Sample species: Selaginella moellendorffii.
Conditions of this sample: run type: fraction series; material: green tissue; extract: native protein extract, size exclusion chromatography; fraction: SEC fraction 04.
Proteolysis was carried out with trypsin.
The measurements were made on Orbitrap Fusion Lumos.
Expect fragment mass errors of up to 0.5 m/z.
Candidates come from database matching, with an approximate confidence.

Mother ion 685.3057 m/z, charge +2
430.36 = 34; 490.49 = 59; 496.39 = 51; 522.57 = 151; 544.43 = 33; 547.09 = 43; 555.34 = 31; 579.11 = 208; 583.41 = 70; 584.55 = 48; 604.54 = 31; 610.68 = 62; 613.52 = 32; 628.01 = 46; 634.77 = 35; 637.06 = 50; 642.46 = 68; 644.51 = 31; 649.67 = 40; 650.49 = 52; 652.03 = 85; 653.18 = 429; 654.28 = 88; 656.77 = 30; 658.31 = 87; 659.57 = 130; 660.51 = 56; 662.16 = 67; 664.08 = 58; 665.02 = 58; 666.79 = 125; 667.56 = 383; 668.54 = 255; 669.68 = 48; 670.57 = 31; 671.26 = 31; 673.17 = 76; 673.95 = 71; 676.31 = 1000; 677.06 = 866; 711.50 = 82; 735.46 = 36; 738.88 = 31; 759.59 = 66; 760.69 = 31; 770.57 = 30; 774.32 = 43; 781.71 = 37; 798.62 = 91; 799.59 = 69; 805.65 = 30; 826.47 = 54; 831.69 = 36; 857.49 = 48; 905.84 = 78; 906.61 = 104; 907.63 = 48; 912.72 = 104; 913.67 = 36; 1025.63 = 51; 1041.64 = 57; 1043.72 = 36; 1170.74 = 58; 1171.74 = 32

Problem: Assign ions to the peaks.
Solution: 496.39 is y(3) +WYK | 583.41 is y(4) +S | 711.50 is y(5) +Q | 798.62 is y(6) +S | 912.72 is y(7) +N | 1041.64 is y(8) +E | 1170.74 is y(9) +E | 659.57 is b(6) | 555.34 is b(5)-17 | 642.46 is b(6)-17 | 770.57 is b(7)-17 | 857.49 is b(8)-17 | 430.36 is a(4) | 676.31 is p-18^2 | 660.51 is b(6)+i | 913.67 is y(7)+i | 1171.74 is y(9)+i

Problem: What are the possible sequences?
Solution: QAEENSQSWYK (0.99)

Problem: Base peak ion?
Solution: Peak at m/z 676.31, assigned p-18^2: the whole peptide after loss of water.

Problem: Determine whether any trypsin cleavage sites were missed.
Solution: There are none.

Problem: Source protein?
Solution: PspA/IM30 family protein (SELMODRAFT_109054, D8S5J7), residues 67 to 77; number of other genes with the same peptide: 1.

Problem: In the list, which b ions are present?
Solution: b6.